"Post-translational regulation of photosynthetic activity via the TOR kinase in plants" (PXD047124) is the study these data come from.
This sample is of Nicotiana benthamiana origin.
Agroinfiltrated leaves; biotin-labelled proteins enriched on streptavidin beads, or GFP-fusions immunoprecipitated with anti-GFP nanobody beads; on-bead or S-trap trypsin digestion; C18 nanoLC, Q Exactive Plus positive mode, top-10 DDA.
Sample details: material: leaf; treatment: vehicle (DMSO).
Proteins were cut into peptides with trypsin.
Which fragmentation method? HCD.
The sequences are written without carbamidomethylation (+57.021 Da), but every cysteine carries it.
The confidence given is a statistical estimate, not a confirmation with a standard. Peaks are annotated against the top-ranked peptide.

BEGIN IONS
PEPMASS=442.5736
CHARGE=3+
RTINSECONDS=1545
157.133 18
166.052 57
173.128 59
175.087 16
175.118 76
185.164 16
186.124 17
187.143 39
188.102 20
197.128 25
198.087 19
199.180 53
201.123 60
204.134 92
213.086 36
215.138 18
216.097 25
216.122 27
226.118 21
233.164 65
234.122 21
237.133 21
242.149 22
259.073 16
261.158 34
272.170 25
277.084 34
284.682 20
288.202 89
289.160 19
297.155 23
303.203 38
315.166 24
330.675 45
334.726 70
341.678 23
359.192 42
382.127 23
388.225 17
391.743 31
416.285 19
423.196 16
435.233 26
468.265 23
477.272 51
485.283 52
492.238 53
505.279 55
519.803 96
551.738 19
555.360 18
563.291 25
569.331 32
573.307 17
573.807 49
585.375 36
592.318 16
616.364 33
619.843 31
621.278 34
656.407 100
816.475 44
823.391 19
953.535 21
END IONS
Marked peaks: 186.12 y2-H2O, 204.13 y2, 303.20 y3, 416.29 y4, 468.27 y9-H2O²⁺, 477.27 y9²⁺, 616.36 y6, 619.84 y12²⁺, 816.48 y8, 953.54 y9
Candidates, best first: {"SGEVHSLAELVGK": "99%"}
Modified residues: none
Elemental formula: C57H96N16O20
Calculated monoisotopic mass: 1324.6987 Da
Error: +0.2 ppm
Bonds covered: 7 of 12